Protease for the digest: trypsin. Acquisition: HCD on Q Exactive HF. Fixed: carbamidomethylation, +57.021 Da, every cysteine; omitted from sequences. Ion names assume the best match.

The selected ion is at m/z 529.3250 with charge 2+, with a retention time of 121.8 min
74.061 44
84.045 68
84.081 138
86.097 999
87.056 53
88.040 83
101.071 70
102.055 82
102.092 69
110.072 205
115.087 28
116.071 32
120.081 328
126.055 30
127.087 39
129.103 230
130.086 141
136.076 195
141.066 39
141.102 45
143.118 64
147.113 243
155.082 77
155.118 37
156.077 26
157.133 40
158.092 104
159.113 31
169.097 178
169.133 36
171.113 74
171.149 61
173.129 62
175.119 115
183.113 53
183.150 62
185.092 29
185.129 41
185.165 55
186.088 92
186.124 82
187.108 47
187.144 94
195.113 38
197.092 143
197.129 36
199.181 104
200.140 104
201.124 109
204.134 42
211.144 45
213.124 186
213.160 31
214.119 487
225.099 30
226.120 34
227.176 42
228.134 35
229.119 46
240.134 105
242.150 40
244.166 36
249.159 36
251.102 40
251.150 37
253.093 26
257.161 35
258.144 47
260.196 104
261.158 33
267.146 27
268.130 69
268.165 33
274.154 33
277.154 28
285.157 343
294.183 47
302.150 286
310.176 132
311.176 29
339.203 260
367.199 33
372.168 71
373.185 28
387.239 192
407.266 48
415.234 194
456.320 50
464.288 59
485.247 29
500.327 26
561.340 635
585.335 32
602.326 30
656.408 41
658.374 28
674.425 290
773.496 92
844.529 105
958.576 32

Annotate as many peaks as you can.
86.097 imm(L/I), 561.340 y5, 214.119 b2, 285.157 b3, 120.081 imm(F), 674.425 y6, 302.150 int(PGF), 147.113 y1, 129.103 y1-18, 415.234 int(LPGF), 197.092 b2-17, 130.086 y1-17, 84.081 imm(K-17), 844.529 y8, 158.092 int(NA-28), 260.196 y2, 186.088 int(NA), 773.496 y7, 186.124 a2, 155.082 int(PG), 171.113 int(AV), 268.130 b3-17, 143.118 int(AV-28), 183.150 int(LP-28), 464.288 y4, 185.165 int(VL-28), 87.056 imm(N), 407.266 y3, 211.144 int(LP), 127.087 int(PG-28), 257.161 a3, 367.199 b4-17, 261.158 int(FI), 268.165 int(LPG), 958.576 y9, 213.160 int(VL), 267.146 b3-18

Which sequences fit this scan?
VNAVLPGFIK
Assignment confidence: very strong

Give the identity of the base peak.
That peak, m/z 86.097, is imm(L/I): the immonium ion of leucine or isoleucine.

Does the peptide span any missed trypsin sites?
Count: 0.

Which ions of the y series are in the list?
y1, y2, y3, y4, y5, y6, y7, y8 and y9.

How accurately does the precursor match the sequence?
The theoretical m/z is 529.3239, which gives an error of +2.2 ppm.